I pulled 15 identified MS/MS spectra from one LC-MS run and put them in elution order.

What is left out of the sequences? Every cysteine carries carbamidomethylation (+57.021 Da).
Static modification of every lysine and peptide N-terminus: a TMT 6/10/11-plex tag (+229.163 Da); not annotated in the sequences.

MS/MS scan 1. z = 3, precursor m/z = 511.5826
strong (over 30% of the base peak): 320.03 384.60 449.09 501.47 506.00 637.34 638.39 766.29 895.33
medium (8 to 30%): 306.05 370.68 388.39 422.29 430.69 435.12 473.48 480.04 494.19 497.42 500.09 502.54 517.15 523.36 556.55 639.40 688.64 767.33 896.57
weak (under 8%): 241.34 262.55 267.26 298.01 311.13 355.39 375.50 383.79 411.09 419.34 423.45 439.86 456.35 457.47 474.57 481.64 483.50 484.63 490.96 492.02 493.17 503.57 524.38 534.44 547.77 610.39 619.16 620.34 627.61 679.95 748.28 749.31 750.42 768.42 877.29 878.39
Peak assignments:
| m/z | ion |
|---|---|
| 422.29 | y_3 +CSR |
| 523.36 | y_4 +T |
| 637.34 | y_5 +N |
| 766.29 | y_6 +E |
| 383.79 | y_6^2 |
| 895.33 | y_7 +E |
| 517.15 | y_8^2 +H |
| 388.39 | b_2 +GT |
| 501.47 | b_3 +L |
| 320.03 | b_4^2 +H |
| 384.60 | b_5^2 +E |
| 449.09 | b_6^2 +E |
| 556.55 | b_8^2 +NT |
| 679.95 | b_10^2 +CS |
| 473.48 | a_3 |
| 423.45 | y_3 iso1 |
| 502.54 | b_3 iso1 |
| 524.38 | y_4 iso1 |
| 767.33 | y_6 iso1 |
Possible identities:
1. GTLHEENTCSR (confidence 99%)
Modifications: only the fixed ones | Theoretical neutral mass: 1531.7252 Da | Precursor mass error: +0.5 ppm | Measured neutral mass: 1531.726 Da

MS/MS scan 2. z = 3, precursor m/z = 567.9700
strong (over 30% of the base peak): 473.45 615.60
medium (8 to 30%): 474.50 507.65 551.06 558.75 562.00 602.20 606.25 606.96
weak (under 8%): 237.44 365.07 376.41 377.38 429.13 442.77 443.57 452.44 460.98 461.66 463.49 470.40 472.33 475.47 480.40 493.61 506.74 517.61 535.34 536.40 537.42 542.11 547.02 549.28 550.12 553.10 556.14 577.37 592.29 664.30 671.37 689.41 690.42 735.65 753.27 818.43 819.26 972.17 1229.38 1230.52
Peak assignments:
| m/z | ion |
|---|---|
| 376.41 | y_1 +K |
| 473.45 | y_2 +P |
| 237.44 | y_2^2 |
| 602.20 | y_3 +E |
| 689.41 | y_4 +S |
| 480.40 | b_2 +LH |
| 442.77 | b_6^2 |
| 507.65 | b_7^2 +E |
| 551.06 | b_8^2 +S |
| 615.60 | b_9^2 +E |
| 549.28 | b_3-H2O |
| 452.44 | a_2 |
| 606.25 | b_9-H2O^2 or b_4-H2O |
| 562.00 | prec-H2O^3 |
| 474.50 | y_2 iso1 |
| 690.42 | y_4 iso1 |
Possible identities:
1. LHSGEMESEPK (confidence 95%)
Modifications: only the fixed ones | Theoretical neutral mass: 1700.8809 Da | Precursor mass error: +4.3 ppm | Measured neutral mass: 1700.888 Da

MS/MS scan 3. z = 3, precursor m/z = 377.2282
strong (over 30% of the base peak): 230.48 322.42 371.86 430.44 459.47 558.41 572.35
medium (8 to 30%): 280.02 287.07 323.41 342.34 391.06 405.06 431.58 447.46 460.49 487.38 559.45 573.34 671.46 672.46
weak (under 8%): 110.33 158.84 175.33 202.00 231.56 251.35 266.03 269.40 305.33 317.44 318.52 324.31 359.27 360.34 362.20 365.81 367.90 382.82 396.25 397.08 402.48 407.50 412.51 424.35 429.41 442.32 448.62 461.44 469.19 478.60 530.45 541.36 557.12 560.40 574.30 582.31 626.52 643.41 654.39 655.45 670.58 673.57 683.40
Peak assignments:
| m/z | ion |
|---|---|
| 175.33 | y_1 +R |
| 322.42 | y_2 +F |
| 459.47 | y_3 +H |
| 230.48 | y_3^2 |
| 572.35 | y_4 +L |
| 287.07 | y_4^2 |
| 317.44 | b_1 +S |
| 430.44 | b_2 +L |
| 558.41 | b_3 +Q |
| 280.02 | b_3^2 |
| 671.46 | b_4 +L |
| 405.06 | b_5^2 +H |
| 478.60 | b_6^2 +F |
| 305.33 | y_2-NH3 |
| 412.51 | b_2-H2O |
| 402.48 | a_2 |
| 530.45 | a_3 |
| 110.33 | immonium H |
| 431.58 | b_2 iso1 |
| 460.49 | y_3 iso1 |
| 559.45 | b_3 iso1 |
| 573.34 | y_4 iso1 |
| 672.46 | b_4 iso1 |
Possible identities:
1. SLQLHFR (confidence 98%)
Modifications: only the fixed ones | Theoretical neutral mass: 1128.6607 Da | Precursor mass error: +1.9 ppm | Measured neutral mass: 1128.663 Da

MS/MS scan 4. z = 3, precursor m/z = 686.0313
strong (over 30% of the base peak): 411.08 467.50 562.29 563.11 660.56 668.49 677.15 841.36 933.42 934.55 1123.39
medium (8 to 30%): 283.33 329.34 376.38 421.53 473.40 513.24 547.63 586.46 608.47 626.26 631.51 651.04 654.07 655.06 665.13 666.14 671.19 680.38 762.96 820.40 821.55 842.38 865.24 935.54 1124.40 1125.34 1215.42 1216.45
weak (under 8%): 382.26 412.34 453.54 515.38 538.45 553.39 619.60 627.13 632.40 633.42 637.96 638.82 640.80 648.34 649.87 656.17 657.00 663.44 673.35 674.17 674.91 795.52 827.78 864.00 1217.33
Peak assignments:
| m/z | ion |
|---|---|
| 329.34 | y_3 +PGR |
| 515.38 | y_5 +GE |
| 586.46 | y_6 +A |
| 841.36 | y_9 +PGT |
| 1123.39 | y_12 +PGQ |
| 562.29 | y_12^2 |
| 820.40 | b_7 |
| 933.42 | b_8 +L |
| 1215.42 | b_11 +PGQ |
| 608.47 | b_11^2 |
| 553.39 | y_12-H2O^2 |
| 821.55 | b_7 iso1 |
| 842.38 | y_9 iso1 |
| 934.55 | b_8 iso1 |
| 1124.40 | y_12 iso1 |
| 1216.45 | b_11 iso1 |
Possible identities:
1. GPPGPQGLPGQPGTAGEPGR (confidence 90%)
Modifications: only the fixed ones | Theoretical neutral mass: 2055.0700 Da | Precursor mass error: +1.0 ppm | Measured neutral mass: 2055.072 Da

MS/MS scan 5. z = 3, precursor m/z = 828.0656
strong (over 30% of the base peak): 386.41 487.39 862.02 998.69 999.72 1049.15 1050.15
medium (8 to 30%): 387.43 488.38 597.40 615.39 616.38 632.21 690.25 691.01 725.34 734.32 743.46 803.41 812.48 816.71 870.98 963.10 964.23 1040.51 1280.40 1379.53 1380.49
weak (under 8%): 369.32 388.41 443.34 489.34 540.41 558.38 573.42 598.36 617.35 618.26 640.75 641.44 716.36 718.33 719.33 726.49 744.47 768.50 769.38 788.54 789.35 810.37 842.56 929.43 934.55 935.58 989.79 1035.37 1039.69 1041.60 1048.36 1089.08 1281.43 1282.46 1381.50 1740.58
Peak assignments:
| m/z | ion |
|---|---|
| 386.41 | y_4 |
| 487.39 | y_5 +T |
| 558.38 | y_6 +A |
| 615.39 | y_7 +G |
| 743.46 | y_8 +Q |
| 842.56 | y_9 +V |
| 929.43 | y_10 +S |
| 1280.40 | b_10 |
| 1379.53 | b_11 +V |
| 690.25 | b_11^2 |
| 734.32 | b_12^2 +S |
| 934.55 | b_16^2 |
| 963.10 | b_17^2 +G |
| 998.69 | b_18^2 +A |
| 1049.15 | b_19^2 +T |
| 369.32 | y_4-NH3 |
| 540.41 | y_6-H2O |
| 597.40 | y_7-H2O |
| 768.50 | b_13-H2O^2 |
| 725.34 | y_8-H2O or b_12-H2O^2 |
| 387.43 | y_4 iso1 |
| 488.38 | y_5 iso1 |
| 616.38 | y_7 iso1 |
| 744.47 | y_8 iso1 |
| 1281.43 | b_10 iso1 |
| 1380.49 | b_11 iso1 |
Possible identities:
1. GQGPCYDSSVVSSSVQGATPGGR (confidence 90%)
Modifications: only the fixed ones | Theoretical neutral mass: 2481.1757 Da | Precursor mass error: -0.3 ppm | Measured neutral mass: 2481.175 Da

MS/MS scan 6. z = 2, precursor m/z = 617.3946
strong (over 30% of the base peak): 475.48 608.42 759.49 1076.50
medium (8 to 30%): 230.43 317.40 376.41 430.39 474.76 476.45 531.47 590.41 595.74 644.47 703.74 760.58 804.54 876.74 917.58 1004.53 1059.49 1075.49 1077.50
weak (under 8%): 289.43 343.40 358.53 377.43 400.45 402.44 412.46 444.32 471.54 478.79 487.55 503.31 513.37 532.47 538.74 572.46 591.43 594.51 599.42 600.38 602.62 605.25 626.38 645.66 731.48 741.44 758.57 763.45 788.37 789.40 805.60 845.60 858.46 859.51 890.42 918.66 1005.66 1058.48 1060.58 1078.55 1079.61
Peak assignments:
| m/z | ion |
|---|---|
| 376.41 | y_1 +K |
| 475.48 | y_2 +V |
| 590.41 | y_3 +D |
| 703.74 | y_4 +L |
| 804.54 | y_5 +T |
| 917.58 | y_6 +L |
| 317.40 | b_1 +S |
| 430.39 | b_2 +L |
| 531.47 | b_3 +T |
| 644.47 | b_4 +L |
| 759.49 | b_5 +D |
| 858.46 | b_6 +V |
| 572.46 | y_3-H2O |
| 412.46 | b_2-H2O |
| 513.37 | b_3-H2O |
| 626.38 | b_4-H2O |
| 741.44 | b_5-H2O |
| 402.44 | a_2 |
| 503.31 | a_3 |
| 731.48 | a_5 |
| 608.42 | prec-H2O^2 |
| 377.43 | y_1 iso1 |
| 476.45 | y_2 iso1 |
| 532.47 | b_3 iso1 |
| 591.43 | y_3 iso1 |
| 645.66 | b_4 iso1 |
| 760.58 | b_5 iso1 |
| 805.60 | y_5 iso1 |
| 859.51 | b_6 iso1 |
| 918.66 | y_6 iso1 |
Possible identities:
1. SLTLDVK (confidence 99%)
Modifications: only the fixed ones | Theoretical neutral mass: 1232.7746 Da | Precursor mass error: +0.1 ppm | Measured neutral mass: 1232.775 Da

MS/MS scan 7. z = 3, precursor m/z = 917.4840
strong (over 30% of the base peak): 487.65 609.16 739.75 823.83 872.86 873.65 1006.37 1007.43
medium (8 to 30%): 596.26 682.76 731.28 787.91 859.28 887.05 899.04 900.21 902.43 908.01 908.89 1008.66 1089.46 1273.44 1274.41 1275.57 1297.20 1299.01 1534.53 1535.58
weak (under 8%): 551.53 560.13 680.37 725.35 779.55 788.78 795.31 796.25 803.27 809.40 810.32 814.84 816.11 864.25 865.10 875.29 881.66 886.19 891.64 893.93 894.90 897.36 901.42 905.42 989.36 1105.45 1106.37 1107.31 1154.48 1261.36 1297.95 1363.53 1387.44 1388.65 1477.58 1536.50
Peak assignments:
| m/z | ion |
|---|---|
| 596.26 | y_4 |
| 725.35 | y_5 +E |
| 796.25 | y_6 +A |
| 1006.37 | y_8 +PL |
| 1105.45 | y_9 +V |
| 1273.44 | y_11 +PA |
| 1387.44 | y_12 +N |
| 1534.53 | y_13 +F |
| 487.65 | b_5^2 |
| 609.16 | b_7^2 +QD |
| 1363.53 | b_8 +F |
| 682.76 | b_8^2 |
| 1477.58 | b_9 +N |
| 739.75 | b_9^2 |
| 787.91 | b_10^2 +P |
| 823.83 | b_11^2 +A |
| 872.86 | b_12^2 +V |
| 989.36 | y_8-NH3 |
| 1007.43 | y_8 iso1 |
| 1106.37 | y_9 iso1 |
| 1274.41 | y_11 iso1 |
| 1535.58 | y_13 iso1 |
Possible identities:
1. ALSKDQDFNPAVPLAENFCR (confidence 99%)
Modifications: only the fixed ones | Theoretical neutral mass: 2749.4263 Da | Precursor mass error: +1.4 ppm | Measured neutral mass: 2749.430 Da

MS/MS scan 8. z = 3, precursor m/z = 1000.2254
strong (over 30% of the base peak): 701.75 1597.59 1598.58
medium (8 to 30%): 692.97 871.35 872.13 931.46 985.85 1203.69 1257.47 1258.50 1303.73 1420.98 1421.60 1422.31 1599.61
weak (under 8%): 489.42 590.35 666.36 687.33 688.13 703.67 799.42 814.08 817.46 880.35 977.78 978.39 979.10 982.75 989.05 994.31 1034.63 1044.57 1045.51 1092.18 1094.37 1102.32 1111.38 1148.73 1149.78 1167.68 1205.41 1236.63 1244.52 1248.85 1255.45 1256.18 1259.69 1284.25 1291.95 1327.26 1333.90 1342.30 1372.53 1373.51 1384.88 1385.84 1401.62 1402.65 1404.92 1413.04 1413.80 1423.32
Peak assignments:
| m/z | ion |
|---|---|
| 666.36 | y_6 |
| 880.35 | y_8 +TL |
| 1257.47 | y_11 +YTI |
| 1372.53 | y_12 +D |
| 1597.59 | y_15 +PGA |
| 1034.63 | y_17^2 +IK |
| 1148.73 | y_19^2 +NN |
| 1205.41 | y_20^2 +I |
| 489.42 | b_3 +STA |
| 590.35 | b_4 +T |
| 817.46 | b_6 +IN |
| 931.46 | b_7 +N |
| 1044.57 | b_8 +I |
| 701.75 | b_9^2 +K |
| 814.08 | b_12^2 +PGA |
| 871.35 | b_13^2 +D |
| 1248.85 | b_19^2 |
| 1284.25 | b_20^2 +A |
| 1333.90 | b_21^2 +V |
| 1413.04 | b_23^2 +TG |
| 1045.51 | b_8 iso1 |
| 1258.50 | y_11 iso1 |
| 1373.51 | y_12 iso1 |
| 1598.58 | y_15 iso1 |
Possible identities:
1. STATINNIKPGADYTITLYAVTGR (confidence 99%)
Modifications: only the fixed ones | Theoretical neutral mass: 2997.6541 Da | Precursor mass error: +0.1 ppm | Measured neutral mass: 2997.654 Da

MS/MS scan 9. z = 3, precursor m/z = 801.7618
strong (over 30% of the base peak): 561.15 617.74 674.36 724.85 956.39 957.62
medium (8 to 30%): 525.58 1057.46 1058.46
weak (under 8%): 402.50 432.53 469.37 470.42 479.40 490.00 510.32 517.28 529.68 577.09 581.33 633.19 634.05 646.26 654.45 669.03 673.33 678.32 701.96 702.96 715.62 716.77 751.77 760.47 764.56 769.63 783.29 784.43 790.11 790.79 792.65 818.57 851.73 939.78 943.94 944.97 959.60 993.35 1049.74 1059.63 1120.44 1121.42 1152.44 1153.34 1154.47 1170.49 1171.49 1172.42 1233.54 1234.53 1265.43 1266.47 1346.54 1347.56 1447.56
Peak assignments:
| m/z | ion |
|---|---|
| 760.47 | y_7 |
| 956.39 | y_9 +PV |
| 1057.46 | y_10 +T |
| 1170.49 | y_11 +L |
| 469.37 | b_3 +APA |
| 525.58 | b_9^2 |
| 1120.44 | b_10 +A |
| 617.74 | b_11^2 +L |
| 674.36 | b_12^2 +L |
| 724.85 | b_13^2 +T |
| 1152.44 | y_11-H2O |
| 669.03 | y_13-H2O^2 |
| 470.42 | b_3 iso1 |
| 1058.46 | y_10 iso1 |
| 1121.42 | b_10 iso1 |
| 1153.34 | y_11-H2O iso1 |
| 1171.49 | y_11 iso1 |
Possible identities:
1. APAPPEADAALLTPVNEDLGGR (confidence 99%)
Modifications: only the fixed ones | Theoretical neutral mass: 2402.2644 Da | Precursor mass error: -0.4 ppm | Measured neutral mass: 2402.264 Da

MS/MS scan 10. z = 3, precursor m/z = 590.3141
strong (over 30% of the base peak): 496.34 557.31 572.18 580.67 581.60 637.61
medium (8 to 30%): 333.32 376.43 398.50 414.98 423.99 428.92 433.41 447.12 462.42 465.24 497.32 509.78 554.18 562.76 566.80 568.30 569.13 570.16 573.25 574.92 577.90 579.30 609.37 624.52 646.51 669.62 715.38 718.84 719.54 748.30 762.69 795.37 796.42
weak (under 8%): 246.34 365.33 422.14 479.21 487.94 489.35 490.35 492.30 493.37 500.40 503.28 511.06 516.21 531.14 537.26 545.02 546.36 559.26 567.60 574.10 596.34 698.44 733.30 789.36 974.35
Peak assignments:
| m/z | ion |
|---|---|
| 246.34 | y_2 +AR |
| 333.32 | y_3 +S |
| 496.34 | y_4 +Y |
| 609.37 | y_5 +L |
| 795.37 | y_6 +W |
| 398.50 | y_6^2 |
| 462.42 | y_7^2 +Q |
| 562.76 | y_9^2 +SL |
| 646.51 | b_4 |
| 733.30 | b_5 +S |
| 423.99 | b_6^2 +L |
| 487.94 | b_7^2 +Q |
| 580.67 | b_8^2 +W |
| 637.61 | b_9^2 +L |
| 718.84 | b_10^2 +Y |
| 762.69 | b_11^2 +S |
| 715.38 | b_5-H2O |
| 414.98 | b_6-H2O^2 |
| 572.18 | b_8-H2O^2 |
| 497.32 | y_4 iso1 |
| 796.42 | y_6 iso1 |
Possible identities:
1. DMGLSLQWLYSAR (confidence 90%)
Modifications: only the fixed ones | Theoretical neutral mass: 1767.9181 Da | Precursor mass error: +1.3 ppm | Measured neutral mass: 1767.920 Da

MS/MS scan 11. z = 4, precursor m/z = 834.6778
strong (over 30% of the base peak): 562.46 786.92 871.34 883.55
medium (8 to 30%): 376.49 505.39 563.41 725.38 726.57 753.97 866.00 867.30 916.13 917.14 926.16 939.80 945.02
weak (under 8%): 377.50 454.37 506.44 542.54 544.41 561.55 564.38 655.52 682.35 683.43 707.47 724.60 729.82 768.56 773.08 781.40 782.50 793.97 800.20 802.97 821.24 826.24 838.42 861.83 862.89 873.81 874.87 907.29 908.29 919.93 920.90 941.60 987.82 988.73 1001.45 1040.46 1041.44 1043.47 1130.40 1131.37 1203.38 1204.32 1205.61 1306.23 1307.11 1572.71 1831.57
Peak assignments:
| m/z | ion |
|---|---|
| 376.49 | y_1 +K |
| 505.39 | y_2 +E |
| 562.46 | y_3 +G |
| 725.38 | y_4 +Y |
| 802.97 | y_12^2 |
| 655.52 | b_4 |
| 768.56 | b_5 +L |
| 1043.47 | b_7 +DC |
| 916.13 | b_14^2 |
| 1306.23 | b_21^2 |
| 707.47 | y_4-H2O |
| 939.80 | y_14^2 or y_6 |
| 377.50 | y_1 iso1 |
| 506.44 | y_2 iso1 |
| 563.41 | y_3 iso1 |
Possible identities:
1. AQILLDCGEDNICVPDLQLDVYGEK (confidence 90%)
Modifications: only the fixed ones | Theoretical neutral mass: 3334.6831 Da | Precursor mass error: -0.3 ppm | Measured neutral mass: 3334.682 Da

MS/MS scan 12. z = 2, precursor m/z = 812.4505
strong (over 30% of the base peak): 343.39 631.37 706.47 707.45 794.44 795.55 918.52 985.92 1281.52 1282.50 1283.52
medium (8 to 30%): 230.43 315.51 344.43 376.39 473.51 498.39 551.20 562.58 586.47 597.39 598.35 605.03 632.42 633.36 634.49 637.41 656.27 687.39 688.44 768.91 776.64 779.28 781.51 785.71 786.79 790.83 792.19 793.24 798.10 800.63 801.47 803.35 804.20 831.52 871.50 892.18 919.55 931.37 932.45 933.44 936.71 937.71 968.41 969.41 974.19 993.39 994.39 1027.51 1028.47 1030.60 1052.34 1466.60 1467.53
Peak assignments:
| m/z | ion |
|---|---|
| 706.47 | y_6 |
| 968.41 | y_8 +FD |
| 1281.52 | y_11 +PSE |
| 343.39 | b_1 +L |
| 656.27 | b_4 +PSE |
| 918.52 | b_6 +FD |
| 688.44 | y_6-H2O |
| 707.45 | y_6 iso1 |
| 919.55 | b_6 iso1 |
| 1282.50 | y_11 iso1 |
Possible identities:
1. LPSEFDLSAFLR (confidence 90%)
Modifications: only the fixed ones | Theoretical neutral mass: 1622.8871 Da | Precursor mass error: -0.4 ppm | Measured neutral mass: 1622.886 Da

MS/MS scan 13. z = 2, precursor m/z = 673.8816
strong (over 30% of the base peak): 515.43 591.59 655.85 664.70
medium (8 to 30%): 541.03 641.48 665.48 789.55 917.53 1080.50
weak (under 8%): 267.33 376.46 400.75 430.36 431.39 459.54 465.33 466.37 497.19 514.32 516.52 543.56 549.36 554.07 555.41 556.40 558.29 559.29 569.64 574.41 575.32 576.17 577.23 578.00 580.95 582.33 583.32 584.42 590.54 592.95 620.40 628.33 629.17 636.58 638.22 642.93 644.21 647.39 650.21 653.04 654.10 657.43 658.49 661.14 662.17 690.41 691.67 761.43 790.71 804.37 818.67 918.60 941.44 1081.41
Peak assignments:
| m/z | ion |
|---|---|
| 267.33 | y_2 +TF |
| 430.36 | y_3 +Y |
| 558.29 | y_5 +GA |
| 657.43 | y_6 +V |
| 804.37 | y_7 +F |
| 543.56 | b_3 +LTV |
| 690.41 | b_4 +F |
| 789.55 | b_5 +V |
| 917.53 | b_7 +GA |
| 1080.50 | b_8 +Y |
| 515.43 | a_3 |
| 664.70 | prec-H2O^2 |
| 431.39 | y_3 iso1 |
| 559.29 | y_5 iso1 |
| 658.49 | y_6 iso1 |
| 790.71 | b_5 iso1 |
| 918.60 | b_7 iso1 |
| 1081.41 | b_8 iso1 |
Possible identities:
1. LTVFVGAYTF (confidence 95%)
Modifications: only the fixed ones | Theoretical neutral mass: 1345.7485 Da | Precursor mass error: +0.1 ppm | Measured neutral mass: 1345.749 Da

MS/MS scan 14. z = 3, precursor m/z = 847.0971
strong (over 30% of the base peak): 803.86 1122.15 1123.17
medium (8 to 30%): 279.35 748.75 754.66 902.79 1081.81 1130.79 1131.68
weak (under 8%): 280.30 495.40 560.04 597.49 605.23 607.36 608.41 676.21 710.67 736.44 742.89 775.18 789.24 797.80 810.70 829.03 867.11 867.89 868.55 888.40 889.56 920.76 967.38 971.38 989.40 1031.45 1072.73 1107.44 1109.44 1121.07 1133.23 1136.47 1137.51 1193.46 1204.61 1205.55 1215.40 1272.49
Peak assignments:
| m/z | ion |
|---|---|
| 279.35 | y_2 +FL |
| 736.44 | y_6 |
| 888.40 | b_6 |
| 989.40 | b_7 +T |
| 1136.47 | b_8 +F |
| 810.70 | b_13^2 |
| 867.11 | b_14^2 +L |
| 902.79 | b_15^2 +A |
| 1081.81 | b_18^2 +EQT |
| 1130.79 | b_19^2 +V |
| 1204.61 | b_20^2 +F |
| 1072.73 | b_18-H2O^2 |
| 1122.15 | b_19-H2O^2 |
| 889.56 | b_6 iso1 |
| 1137.51 | b_8 iso1 |
Possible identities:
1. ETNNSLTFGPEEALAEQTVFL (confidence 90%)
Modifications: only the fixed ones | Theoretical neutral mass: 2538.2693 Da | Precursor mass error: +0.1 ppm | Measured neutral mass: 2538.269 Da

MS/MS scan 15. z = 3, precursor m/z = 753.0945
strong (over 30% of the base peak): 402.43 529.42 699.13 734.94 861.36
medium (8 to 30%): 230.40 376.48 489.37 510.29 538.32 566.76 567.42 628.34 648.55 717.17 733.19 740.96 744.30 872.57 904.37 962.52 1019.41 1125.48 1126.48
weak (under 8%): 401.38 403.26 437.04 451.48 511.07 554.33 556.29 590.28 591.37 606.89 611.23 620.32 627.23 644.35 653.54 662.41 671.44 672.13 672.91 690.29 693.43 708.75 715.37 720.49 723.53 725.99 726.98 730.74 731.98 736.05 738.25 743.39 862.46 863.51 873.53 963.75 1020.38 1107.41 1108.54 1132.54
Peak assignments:
| m/z | ion |
|---|---|
| 538.32 | y_4 |
| 861.36 | y_7 +PLL |
| 962.52 | y_8 +T |
| 1125.48 | y_9 +Y |
| 693.43 | y_11^2 +FI |
| 872.57 | b_6 |
| 1019.41 | b_7 +F |
| 510.29 | b_7^2 |
| 1132.54 | b_8 +I |
| 566.76 | b_8^2 |
| 648.55 | b_9^2 +Y |
| 699.13 | b_10^2 +T |
| 904.37 | b_14^2 |
| 862.46 | y_7 iso1 |
| 873.53 | b_6 iso1 |
| 1020.38 | b_7 iso1 |
| 1126.48 | y_9 iso1 |
Possible identities:
1. VLTEEAFIYTPLLSYLR (confidence 90%)
Modifications: only the fixed ones | Theoretical neutral mass: 2256.2609 Da | Precursor mass error: +0.4 ppm | Measured neutral mass: 2256.262 Da

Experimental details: Sampled organism(s): Mus musculus. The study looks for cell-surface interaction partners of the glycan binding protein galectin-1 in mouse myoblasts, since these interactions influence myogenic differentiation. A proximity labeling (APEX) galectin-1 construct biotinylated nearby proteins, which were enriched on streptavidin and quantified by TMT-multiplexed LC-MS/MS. Lysate methanol-precipitated, dissolved in urea, reduced with TCEP, alkylated with iodoacetamide, biotinylated proteins enriched on streptavidin beads, trypsin digested, TMT labeled and pooled; EASY PepMap RSLC C18 nanoLC on Orbitrap Fusion Tribrid. Experimental condition: strain: C2C12; material: myoblast cells; treatment: APEX-galectin-1 proximity labeling; extract: streptavidin enrichment of biotinylated proteins. Peptides were produced with trypsin as the protease. Data were collected with CID fragmentation on Orbitrap Fusion. The fragment scans are low resolution (about ±0.5 m/z).